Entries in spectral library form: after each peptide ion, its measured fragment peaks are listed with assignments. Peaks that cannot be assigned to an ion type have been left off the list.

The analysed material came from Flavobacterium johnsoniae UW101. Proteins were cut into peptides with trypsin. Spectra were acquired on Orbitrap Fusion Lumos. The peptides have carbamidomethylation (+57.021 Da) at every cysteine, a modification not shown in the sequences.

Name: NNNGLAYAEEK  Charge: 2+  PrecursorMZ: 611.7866
129.101	24	y1-H2O
130.085	9	y1-NH3
147.112	18	y1
201.086	8	internal AE
201.097	5	a2
207.112	4	internal AY-CO
211.081	4	b2-H2O
212.066	42	b2-NH3
229.092	43	b2
235.107	5	internal AY
258.144	16	y2-H2O
276.155	30	y2
326.109	15	b3-NH3
343.135	6	b3
383.130	11	b4-NH3
387.186	22	y3-H2O
400.157	9	b4
405.197	16	y3
476.234	41	y4
493.190	6	internal YAEE
621.286	6	y5-H2O
639.297	57	y5
710.333	100	y6
823.417	22	y7
880.438	55	y8
977.455	13	y9-NH3
994.481	38	y9
1091.496	6	y10-NH3
ID confidence: almost certain, 99%

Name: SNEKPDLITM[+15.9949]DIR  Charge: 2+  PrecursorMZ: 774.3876
175.118	5	y1
185.055	4	b2-NH3
202.081	27	b2
244.092	3	internal NE
288.202	39	y2
314.097	13	b3-NH3
326.169	3	internal PDL
331.124	19	b3
442.190	3	b4-NH3
587.313	8	y5-CH4SO
651.312	6	y5
742.391	13	prec-CH4SO(2+)
813.479	12	y7-CH4SO
877.482	9	y7
1025.559	100	y9-CH4SO
1089.557	71	y9
ID confidence: almost certain, 99%